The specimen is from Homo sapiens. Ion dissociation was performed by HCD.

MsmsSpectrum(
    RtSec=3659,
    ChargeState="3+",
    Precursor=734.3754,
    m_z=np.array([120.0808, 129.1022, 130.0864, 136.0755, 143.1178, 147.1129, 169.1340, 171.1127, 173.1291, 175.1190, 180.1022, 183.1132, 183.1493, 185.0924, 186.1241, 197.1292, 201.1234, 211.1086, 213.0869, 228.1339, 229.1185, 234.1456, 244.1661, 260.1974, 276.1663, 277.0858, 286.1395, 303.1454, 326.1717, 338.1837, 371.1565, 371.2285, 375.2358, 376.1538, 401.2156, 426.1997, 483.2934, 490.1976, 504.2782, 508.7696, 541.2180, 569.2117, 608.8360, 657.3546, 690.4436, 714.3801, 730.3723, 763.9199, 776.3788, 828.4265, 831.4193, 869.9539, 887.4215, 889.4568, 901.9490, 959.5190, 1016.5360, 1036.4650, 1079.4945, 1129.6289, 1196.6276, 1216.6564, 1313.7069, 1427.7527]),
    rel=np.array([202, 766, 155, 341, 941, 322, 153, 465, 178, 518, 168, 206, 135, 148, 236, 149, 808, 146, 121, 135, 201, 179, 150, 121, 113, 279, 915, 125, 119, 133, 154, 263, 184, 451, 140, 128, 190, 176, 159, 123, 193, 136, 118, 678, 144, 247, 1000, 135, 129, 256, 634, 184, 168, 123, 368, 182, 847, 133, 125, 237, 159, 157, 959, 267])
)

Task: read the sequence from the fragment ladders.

For precursor m/z 734.3754 and charge 3+: neutral mass 2200.104 Da.

Take water plus a proton (19.018) as the start and read the y series from the C-terminus:
y1 175.1190: +156.1012 = R
y2 276.1663: +101.0473 = T
y3 375.2358: +99.0695 = V
y4 504.2782: +129.0424 = E
y6 730.3723: +226.0941 = a gap, perhaps E + P
y7 831.4193: +101.0470 = T
y8 959.5190: +128.0997 = K
y9 1016.5360: +57.0170 = G
y10 1129.6289: +113.0929 = L/I
y11 1216.6564: +87.0275 = S
y12 1313.7069: +97.0505 = P
y13 1427.7527: +114.0458 = N
Delta mass, final y ion to intact peptide (MH+): 773.36 = a gap (residues unknown)

b series, N-terminal end first, starting from the mass of a proton (1.007):
b2 171.1127: +170.1054 = a gap, perhaps A + V, or G + L/I
b3 286.1395: +115.0268 = D

Joining the ladders at b 286.1395 and y 1427.7527: 488.23 = a gap (residues unknown)

The steps fix [170.1054 Da]D[488.23 Da]NPSLGKT[226.0941 Da]EVTR, where a mass stands for residues that they leave open. Any L could be I.

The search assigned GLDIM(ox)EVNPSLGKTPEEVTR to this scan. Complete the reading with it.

GL weighs 170.106, for the gap of 170.1054.
IM(ox)EV weighs 488.230, for the gap of 488.23.
PE weighs 226.095, for the gap of 226.0941.
Total: 2200.105 Da calculated, 2200.104 Da from the precursor.

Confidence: 99%
Assignments:
- 143.1178: a2
- 171.1127: b2
- 173.1291: int. SL-28
- 175.1190: y1
- 183.1132: int. SL-18
- 185.0924: int. PS
- 186.1241: int. GK
- 201.1234: int. SL
- 229.1185: int. LD
- 276.1663: y2
- 277.0858: int. M(ox)E
- 286.1395: b3
- 375.2358: y3
- 376.1538: int. DIM(ox)
- 483.2934: int. PSLGK
- 490.1976: int. M(ox)EVN
- 504.2782: y4
- 508.7696: y9(2+)
- 608.8360: y11(2+)
- 657.3546: y12(2+)
- 714.3801: y13(2+)
- 730.3723: y6
- 763.9199: y14(2+)
- 776.3788: b15-17(2+)
- 828.4265: y15(2+)
- 831.4193: y7
- 869.9539: y16-64(2+)
- 901.9490: y16(2+)
- 959.5190: y8
- 1016.5360: y9
- 1129.6289: y10
- 1216.6564: y11
- 1313.7069: y12
- 1427.7527: y13